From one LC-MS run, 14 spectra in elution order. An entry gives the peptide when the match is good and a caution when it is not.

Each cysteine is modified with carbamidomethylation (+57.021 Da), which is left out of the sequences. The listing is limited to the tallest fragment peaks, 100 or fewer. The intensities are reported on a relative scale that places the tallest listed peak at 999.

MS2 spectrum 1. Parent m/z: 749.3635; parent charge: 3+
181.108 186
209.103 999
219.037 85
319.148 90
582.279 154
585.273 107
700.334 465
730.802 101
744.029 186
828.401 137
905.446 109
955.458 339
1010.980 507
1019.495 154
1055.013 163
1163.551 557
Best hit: HAQTFGAK(gg)QPTHQGGPAQDR
Confidence: good
Modified residues: a diglycine remnant of ubiquitin on K8
Calculated monoisotopic mass: 2245.0737 Da
Explained intensity: 89%
Bond coverage: 7 of 19
Fragment ions: b2 209.103, y11 1163.551, y18-17^2 1010.980, y7 700.334, b8 955.458, a2 181.108, y19^2 1055.013, y11^2 582.279, y18^2 1019.495, y8 828.401, b5 585.273, b3-18 319.148

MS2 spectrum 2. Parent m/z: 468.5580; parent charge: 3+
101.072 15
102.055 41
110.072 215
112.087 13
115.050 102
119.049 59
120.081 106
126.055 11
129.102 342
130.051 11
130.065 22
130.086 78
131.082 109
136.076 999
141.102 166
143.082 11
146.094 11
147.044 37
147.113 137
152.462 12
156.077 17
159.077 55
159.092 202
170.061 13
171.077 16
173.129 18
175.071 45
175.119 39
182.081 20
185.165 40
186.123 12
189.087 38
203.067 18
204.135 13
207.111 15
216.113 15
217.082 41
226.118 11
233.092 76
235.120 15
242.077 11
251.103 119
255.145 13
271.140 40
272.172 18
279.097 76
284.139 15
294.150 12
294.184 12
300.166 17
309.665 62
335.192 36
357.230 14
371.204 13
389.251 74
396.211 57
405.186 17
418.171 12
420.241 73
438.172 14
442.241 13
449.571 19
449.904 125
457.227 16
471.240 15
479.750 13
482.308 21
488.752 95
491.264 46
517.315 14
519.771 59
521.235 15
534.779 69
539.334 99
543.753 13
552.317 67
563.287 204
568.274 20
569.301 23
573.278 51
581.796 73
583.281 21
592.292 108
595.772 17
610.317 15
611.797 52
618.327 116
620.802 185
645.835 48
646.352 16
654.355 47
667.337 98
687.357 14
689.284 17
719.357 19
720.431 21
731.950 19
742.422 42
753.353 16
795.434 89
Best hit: YDSGWKDYK(gg)K
Confidence: firm
Modified residues: a diglycine remnant of ubiquitin on K9
Calculated monoisotopic mass: 1402.6517 Da
Explained intensity: 49%
Bond coverage: 9 of 9
Fragment ions: imm Y 136.076, y1-18 129.102, y8^2 563.287, imm W 159.092, y9^2 620.802, y1 147.113, a2 251.103, y4 667.337, y5 795.434, y1-17 130.086, b2 279.097, y2 389.251, y3 552.317, y7^2 519.771, y9-18^2 611.797, y6^2 491.264, DS-28 internal 175.071, DS internal 203.067, DYK(gg) internal 521.235, b7-17^2 418.171

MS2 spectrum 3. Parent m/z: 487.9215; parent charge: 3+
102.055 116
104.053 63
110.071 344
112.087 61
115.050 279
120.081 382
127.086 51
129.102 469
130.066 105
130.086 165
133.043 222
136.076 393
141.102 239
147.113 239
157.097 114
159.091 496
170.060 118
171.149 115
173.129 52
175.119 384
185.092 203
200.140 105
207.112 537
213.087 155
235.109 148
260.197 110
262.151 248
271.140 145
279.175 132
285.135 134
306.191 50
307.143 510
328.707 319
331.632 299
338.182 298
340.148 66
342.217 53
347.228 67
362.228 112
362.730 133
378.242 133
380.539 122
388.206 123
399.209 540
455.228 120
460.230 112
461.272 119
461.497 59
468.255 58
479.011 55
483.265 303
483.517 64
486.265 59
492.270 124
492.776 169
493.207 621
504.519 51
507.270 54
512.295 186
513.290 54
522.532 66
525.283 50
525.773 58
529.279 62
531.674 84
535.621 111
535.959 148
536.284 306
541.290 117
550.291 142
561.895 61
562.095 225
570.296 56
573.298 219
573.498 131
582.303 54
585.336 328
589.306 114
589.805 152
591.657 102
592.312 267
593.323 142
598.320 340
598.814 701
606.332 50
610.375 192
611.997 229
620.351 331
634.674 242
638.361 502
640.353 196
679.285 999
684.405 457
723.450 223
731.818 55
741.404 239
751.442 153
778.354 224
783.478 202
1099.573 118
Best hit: DKK(gg)VVVWGECK
Confidence: fair
Other candidates: DK(gg)KVVVWGECK - speculative
Protein: Elongator complex protein 2 (Elp2, Q91WG4)
Protein's organism: Mus musculus
Fragment ions under the best match: y5 679.285, y4 493.207, y2 307.143, imm W 159.091, y1-18 129.102, b5 684.405, b4 585.336, y5-17^2 331.632, y1 147.113, y6 778.354, imm C(cam) 133.043, b6 783.478, y1-17 130.086, imm E 102.055, y5^2 340.148, b3 486.265, b3-18 468.255

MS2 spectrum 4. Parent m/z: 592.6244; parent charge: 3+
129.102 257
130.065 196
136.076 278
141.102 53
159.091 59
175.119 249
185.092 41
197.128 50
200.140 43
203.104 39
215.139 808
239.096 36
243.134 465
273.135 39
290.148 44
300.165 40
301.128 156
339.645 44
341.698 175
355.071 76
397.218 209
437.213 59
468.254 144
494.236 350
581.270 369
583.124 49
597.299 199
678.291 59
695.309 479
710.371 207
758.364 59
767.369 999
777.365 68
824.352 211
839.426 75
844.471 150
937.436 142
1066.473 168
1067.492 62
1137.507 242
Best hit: LEPGK(gg)AELENSGFDR
Confidence: firm
Modified residues: a diglycine remnant of ubiquitin on K5
Calculated monoisotopic mass: 1774.8486 Da
Explained intensity: 73%
Bond coverage: 11 of 14
Protein: Ubiquitin carboxyl-terminal hydrolase 37 (Usp37, Q8C0R0)
Protein's organism: Mus musculus
Fragment ions: y13^2 767.369, a2 215.139, y6 695.309, b2 243.134, y5 581.270, y4 494.236, y1 175.119, y10 1137.507, y7 824.352, PGK(gg) internal 397.218, PGK(gg)AE internal 597.299, y9 1066.473, PGK(gg)A internal 468.254, y8 937.436, b7 839.426, y6-17 678.291, y3 437.213, y13-18^2 758.364, y2 290.148, y6-17^2 339.645, GK(gg) internal 300.165

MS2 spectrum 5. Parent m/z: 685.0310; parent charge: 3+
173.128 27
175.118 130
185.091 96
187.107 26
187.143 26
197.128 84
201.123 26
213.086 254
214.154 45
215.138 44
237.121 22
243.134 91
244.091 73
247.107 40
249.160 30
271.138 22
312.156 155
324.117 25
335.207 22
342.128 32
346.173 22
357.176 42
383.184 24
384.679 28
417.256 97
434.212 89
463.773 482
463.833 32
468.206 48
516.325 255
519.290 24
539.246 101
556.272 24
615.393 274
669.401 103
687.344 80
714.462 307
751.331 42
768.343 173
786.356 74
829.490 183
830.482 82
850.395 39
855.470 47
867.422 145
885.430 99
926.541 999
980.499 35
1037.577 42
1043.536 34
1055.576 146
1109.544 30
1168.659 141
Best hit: QLDQAETVLEPDVVVK(gg)R
Confidence: good
Modified residues: a diglycine remnant of ubiquitin on K16
Calculated monoisotopic mass: 2052.0851 Da
Explained intensity: 84%
Bond coverage: 12 of 16
Protein: Selenoprotein S (Selenos, Q9BCZ4)
Protein's organism: Mus musculus
Fragment ions: y7 926.541, y7^2 463.773, y5 714.462, y4 615.393, y3 516.325, PD internal 213.086, y6 829.490, b7-18 768.343, PDV internal 312.156, y8 1055.576, b8-18 867.422, y9 1168.659, y1 175.118, b5-17 539.246, b8 885.430, y2 417.256, PD-28 internal 185.091, LE internal 243.134, b7 786.356, DQ internal 244.091, b4-17 468.206, a2 214.154, LE-28 internal 215.138, y8-18 1037.577, b3 357.176, b9-18 980.499, EPD internal 342.128, b10-18 1109.544, TV-28 internal 173.128, TV internal 201.123, EPD-18 internal 324.117, b5 556.272, y8-18^2 519.290

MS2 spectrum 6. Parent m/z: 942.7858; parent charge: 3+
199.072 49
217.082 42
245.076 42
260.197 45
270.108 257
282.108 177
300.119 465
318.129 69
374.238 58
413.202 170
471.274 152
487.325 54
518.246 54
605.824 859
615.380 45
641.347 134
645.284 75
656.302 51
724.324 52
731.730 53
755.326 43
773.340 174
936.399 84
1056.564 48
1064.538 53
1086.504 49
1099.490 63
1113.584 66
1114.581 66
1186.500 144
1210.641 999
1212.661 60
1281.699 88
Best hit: DTTLSYYK(gg)SQDEAPGDPTQQLNLK
Confidence: firm
Modified residues: a diglycine remnant of ubiquitin on K8
Calculated monoisotopic mass: 2825.3355 Da
Explained intensity: 84%
Bond coverage: 13 of 23
Protein: Fermitin family homolog 3 (Fermt3, Q8K1B8)
Protein's organism: Mus musculus
Fragment ions: y11 1210.641, y11^2 605.824, b3-18 300.119, PGD internal 270.108, b12^2 773.340, b4-18 413.202, y8^2 471.274, y12^2 641.347, y12 1281.699, b3 318.129, y10 iso1 1114.581, y10 1113.584, y3 374.238, b5 518.246, y4 487.325, y18-18^2 1064.538, SYYK(gg) internal 656.302, b8 1086.504, b2-18 199.072, y9 1056.564, y2 260.197, y5 615.380, b2 217.082, DE internal 245.076

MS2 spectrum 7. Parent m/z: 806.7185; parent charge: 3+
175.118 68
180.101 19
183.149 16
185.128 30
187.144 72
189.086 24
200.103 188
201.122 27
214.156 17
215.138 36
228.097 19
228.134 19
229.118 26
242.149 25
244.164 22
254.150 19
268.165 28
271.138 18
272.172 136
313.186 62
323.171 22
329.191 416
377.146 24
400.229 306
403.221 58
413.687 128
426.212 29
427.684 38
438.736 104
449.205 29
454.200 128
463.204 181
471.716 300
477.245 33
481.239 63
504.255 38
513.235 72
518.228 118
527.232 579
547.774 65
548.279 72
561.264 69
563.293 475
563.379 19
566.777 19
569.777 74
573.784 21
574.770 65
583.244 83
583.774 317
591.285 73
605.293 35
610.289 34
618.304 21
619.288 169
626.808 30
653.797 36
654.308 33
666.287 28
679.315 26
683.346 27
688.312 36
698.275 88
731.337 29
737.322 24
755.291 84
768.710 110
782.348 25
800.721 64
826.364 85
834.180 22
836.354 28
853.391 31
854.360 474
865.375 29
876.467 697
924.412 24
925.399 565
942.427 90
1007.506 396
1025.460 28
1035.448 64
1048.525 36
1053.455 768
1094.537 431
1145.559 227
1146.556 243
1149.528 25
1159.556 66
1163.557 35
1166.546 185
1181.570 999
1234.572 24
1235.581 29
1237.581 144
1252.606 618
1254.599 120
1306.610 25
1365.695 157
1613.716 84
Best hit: TSAGHEDGVAQLASSMAK(gg)YAGPR
Confidence: firm
Modified residues: a diglycine remnant of ubiquitin on K18
Calculated monoisotopic mass: 2417.1394 Da
Explained intensity: 80%
Bond coverage: 19 of 22
Protein: Maestro heat-like repeat-containing protein family member 1 (Mroh1, E0CZ22)
Protein's organism: Mus musculus
Fragment ions: y10 1181.570, b11 1053.455, y7 876.467, y11 1252.606, b11^2 527.232, b10 925.399, y5 563.293, b9 854.360, y9 1094.537, y3 329.191, y8 1007.506, b12^2 583.774, y4 400.229, AQ internal 200.103, b12 1166.546, b10^2 463.204, b13^2 619.288, y12 1365.695, b13 1237.581, y2 272.172, b5 454.200, b11-18^2 518.228, y7^2 438.736, b7 698.275, a9 826.364, b8 755.291, b17 1613.716, b6 583.244, y10^2 591.285, AK(gg)YA internal 548.279, y1 175.118, b12-18^2 574.770, y9^2 547.774, precursor-18^3 800.721, b11-18 1035.448, AQL internal 313.186, y6^2 403.221, b9^2 427.684, y8^2 504.255, b14-18^2 653.797, y10-18 1163.557, b13-18^2 610.289, AK(gg)Y internal 477.245, y11^2 626.808, LA internal 185.128, y11-17 1235.581, b9-18 836.354, a11 1025.460, y12^2 683.346, QL internal 242.149, b14-18 1306.610, ASSM internal 377.146, b2 189.086, GVA internal 228.134, QL-28 internal 214.156

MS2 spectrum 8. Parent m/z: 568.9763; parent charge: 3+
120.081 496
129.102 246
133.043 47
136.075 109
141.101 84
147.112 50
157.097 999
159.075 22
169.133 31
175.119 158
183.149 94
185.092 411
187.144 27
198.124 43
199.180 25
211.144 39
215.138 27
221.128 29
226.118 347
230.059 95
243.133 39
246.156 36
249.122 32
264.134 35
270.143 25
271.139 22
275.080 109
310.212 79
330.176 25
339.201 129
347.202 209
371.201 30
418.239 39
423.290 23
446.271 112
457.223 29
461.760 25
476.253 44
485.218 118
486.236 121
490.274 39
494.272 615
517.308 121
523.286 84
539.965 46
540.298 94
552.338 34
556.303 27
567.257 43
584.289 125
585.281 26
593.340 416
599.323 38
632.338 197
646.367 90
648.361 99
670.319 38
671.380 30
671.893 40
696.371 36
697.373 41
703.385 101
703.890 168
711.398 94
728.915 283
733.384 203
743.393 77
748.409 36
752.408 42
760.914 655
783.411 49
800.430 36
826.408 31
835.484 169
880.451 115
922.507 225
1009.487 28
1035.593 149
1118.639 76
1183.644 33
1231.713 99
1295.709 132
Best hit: SPPQLM(ox)LSK(gg)VFTAR
Confidence: firm
Modified residues: oxidation on M6 and a diglycine remnant of ubiquitin on K9
Calculated monoisotopic mass: 1703.9029 Da
Explained intensity: 68%
Bond coverage: 12 of 13
Protein: Folliculin-interacting protein 1 (Fnip1, Q68FD7)
Protein's organism: Mus musculus
Fragment ions: a2 157.097, y12^2 760.914, y4 494.272, imm F 120.081, y5 593.340, b2 185.092, PQ internal 226.118, y12-64^2 728.915, y7 922.507, y3 347.202, y6 835.484, y11-18^2 iso1 703.890, y1 175.119, y8 1035.593, y10 1295.709, PQL internal 339.201, PQLM(ox) internal 486.236, y11-18^2 703.385, y10-64 1231.713, y10^2 648.361, b5 523.286, b7 783.411, y13^3 539.965, y4-18 476.253, PQ-28 internal 198.124, y12-17^2 752.408, y6^2 418.239, b6 670.319, PQLM(ox)L internal 599.323, y2 246.156, PPQLM(ox)L internal 696.371, y13-18^2 800.430, b3-18 264.134, FT internal 249.122, FT-28 internal 221.128, y3-17 330.176, y7^2 461.760

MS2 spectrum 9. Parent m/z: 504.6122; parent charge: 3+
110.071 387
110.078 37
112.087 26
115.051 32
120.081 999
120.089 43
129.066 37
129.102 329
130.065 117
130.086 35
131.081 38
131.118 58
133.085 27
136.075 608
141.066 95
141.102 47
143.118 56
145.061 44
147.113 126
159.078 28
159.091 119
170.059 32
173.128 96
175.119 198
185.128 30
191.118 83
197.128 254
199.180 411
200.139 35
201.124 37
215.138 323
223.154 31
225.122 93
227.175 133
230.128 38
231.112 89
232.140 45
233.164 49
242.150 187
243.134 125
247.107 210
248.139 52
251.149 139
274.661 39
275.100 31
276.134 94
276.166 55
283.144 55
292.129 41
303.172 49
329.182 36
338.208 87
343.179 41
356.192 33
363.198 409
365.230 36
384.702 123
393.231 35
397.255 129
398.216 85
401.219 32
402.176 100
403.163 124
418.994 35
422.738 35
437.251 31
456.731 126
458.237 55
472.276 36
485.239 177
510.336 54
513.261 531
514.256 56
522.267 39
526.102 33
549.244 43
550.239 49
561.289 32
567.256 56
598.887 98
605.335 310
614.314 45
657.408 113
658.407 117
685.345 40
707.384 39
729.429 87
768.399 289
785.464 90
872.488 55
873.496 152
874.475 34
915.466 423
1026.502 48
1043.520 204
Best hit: ELLIQFYK(gg)STR
Confidence: firm
Modified residues: a diglycine remnant of ubiquitin on K8
Calculated monoisotopic mass: 1510.8144 Da
Explained intensity: 53%
Bond coverage: 8 of 10
Fragment ions: imm F 120.081, imm Y 136.075, y7-18^2 513.261, y6 915.466, LL-28 internal 199.180, y3 363.198, a2 215.138, y4 605.335, y5 768.399, y7 1043.520, y1 175.119, IQ internal 242.150, LL internal 227.175, b2 243.134, y5^2 384.702, QF internal 276.134, b2-18 225.122, b3-18 338.208, y6^2 458.237, y2 276.166, QF-28 internal 248.139, y4^2 303.172, y7-17 1026.502, y7^2 522.267, imm R-17 112.087

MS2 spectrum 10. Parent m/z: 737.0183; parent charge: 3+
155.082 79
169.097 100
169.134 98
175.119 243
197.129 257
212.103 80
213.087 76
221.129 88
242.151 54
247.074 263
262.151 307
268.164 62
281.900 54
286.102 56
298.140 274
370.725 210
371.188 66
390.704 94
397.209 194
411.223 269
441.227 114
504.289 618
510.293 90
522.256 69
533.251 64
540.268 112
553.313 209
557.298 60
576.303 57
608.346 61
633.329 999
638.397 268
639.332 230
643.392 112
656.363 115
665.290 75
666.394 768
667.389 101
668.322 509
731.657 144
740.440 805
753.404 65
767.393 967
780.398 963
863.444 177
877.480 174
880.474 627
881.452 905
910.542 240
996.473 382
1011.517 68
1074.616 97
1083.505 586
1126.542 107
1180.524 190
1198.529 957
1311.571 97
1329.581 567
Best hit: VPAELEQIMDSDTFEK(gg)SR
Confidence: firm
Modified residues: a diglycine remnant of ubiquitin on K16
Calculated monoisotopic mass: 2208.0369 Da
Explained intensity: 74%
Bond coverage: 16 of 17
Protein: CAAX prenyl protease 1 homolog (Zmpste24, Q80W54)
Protein's organism: Mus musculus
Fragment ions: y4 633.329, b7 767.393, y5 780.398, y9 1198.529, y6 881.452, b8 880.474, y3 504.289, y8 1083.505, y10 1329.581, PAELEQ internal 668.322, y7 996.473, y2 262.151, PAE internal 298.140, PAEL internal 411.223, MD internal 247.074, b2 197.129, y1 175.119, b6 639.332, b4 397.209, y9-18 1180.524, b8-17 863.444, y6^2 441.227, PAELE internal 540.268, b10 1126.542, PA internal 169.097, a2 169.134, b12-17 1311.571, y5^2 390.704, b5 510.293, y10^2 665.290, b9 1011.517, y8-18^2 533.251, b3 268.164, QI internal 242.151

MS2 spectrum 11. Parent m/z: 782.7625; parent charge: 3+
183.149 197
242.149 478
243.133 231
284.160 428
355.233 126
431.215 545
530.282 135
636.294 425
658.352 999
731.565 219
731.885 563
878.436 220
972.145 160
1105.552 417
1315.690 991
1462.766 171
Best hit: STLEVLQLFPINIK(gg)SSNGGSK
Confidence: good
Modified residues: a diglycine remnant of ubiquitin on K14
Calculated monoisotopic mass: 2345.2591 Da
Explained intensity: 91%
Bond coverage: 7 of 20
Protein: E3 ubiquitin-protein ligase UBR4 (Ubr4, A2AN08)
Protein's organism: Mus musculus
Fragment ions: y12^2 658.352, y12 1315.690, y13^2 731.885, b4 431.215, LQ internal 242.149, b3-18 284.160, y7 636.294, y10 1105.552, LE internal 243.133, y8 878.436, y13 1462.766, b5 530.282, LQL internal 355.233

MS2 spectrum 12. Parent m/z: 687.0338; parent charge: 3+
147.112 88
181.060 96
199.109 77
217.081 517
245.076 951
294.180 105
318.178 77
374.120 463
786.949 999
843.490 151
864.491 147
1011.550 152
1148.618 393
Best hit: DEELPTLLHFAAK(gg)YGLK
Confidence: good
Modified residues: a diglycine remnant of ubiquitin on K13
Calculated monoisotopic mass: 2058.0786 Da
Explained intensity: 93%
Bond coverage: 7 of 16
Protein: Phosphoinositide 3-kinase adapter protein 1 (Pik3ap1, Q9EQ32)
Protein's organism: Mus musculus
Fragment ions: y13^2 786.949, b2 245.076, a2 217.081, b3 374.120, y9 1148.618, y8 1011.550, y14^2 843.490, y7 864.491, y1 147.112, PT internal 199.109

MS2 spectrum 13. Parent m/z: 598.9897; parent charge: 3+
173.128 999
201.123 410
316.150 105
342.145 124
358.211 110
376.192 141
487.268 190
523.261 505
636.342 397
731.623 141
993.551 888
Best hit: SLDPFK(gg)PFIIFSNR
Confidence: good
Modified residues: a diglycine remnant of ubiquitin on K6
Calculated monoisotopic mass: 1793.9465 Da
Explained intensity: 93%
Bond coverage: 6 of 13
Protein: Prolow-density lipoprotein receptor-related protein 1 (Lrp1, Q91ZX7)
Protein's organism: Mus musculus
Fragment ions: a2 173.128, y8 993.551, y4 523.261, b2 201.123, y5 636.342, PFK(gg) internal 487.268, y3 376.192, PFI internal 358.211, b3 316.150

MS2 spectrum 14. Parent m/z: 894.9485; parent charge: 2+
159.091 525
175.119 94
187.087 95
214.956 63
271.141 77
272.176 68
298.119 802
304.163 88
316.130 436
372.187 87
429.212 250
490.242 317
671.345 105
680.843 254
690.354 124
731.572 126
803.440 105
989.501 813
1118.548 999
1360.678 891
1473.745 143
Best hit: (ac)-SWIK(gg)EGELSLWER
Confidence: firm
Modified residues: acetylation on the N-terminus and a diglycine remnant of ubiquitin on K4
Calculated monoisotopic mass: 1787.8842 Da
Explained intensity: 93%
Bond coverage: 9 of 12
Protein: Dehydrodolichyl diphosphate synthase complex subunit Dhdds (Dhdds, Q99KU1)
Protein's organism: Mus musculus
Fragment ions: y9 1118.548, y10 1360.678, y8 989.501, b2-18 298.119, imm W 159.091, b2 316.130, y3 490.242, y10^2 680.843, b3 429.212, y11 1473.745, y5 690.354, b4 671.345, y6 803.440, y1 175.119, y2 304.163, K(gg)E internal 372.187

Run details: Sampled organism(s): Mus musculus. The sample: material: macrophages; treatment: vehicle (PBS); extract: K-ε-GG ubiquitin remnant peptide enrichment. Proteins were proteolysed with trypsin. Which instrument and fragmentation? Q Exactive and HCD.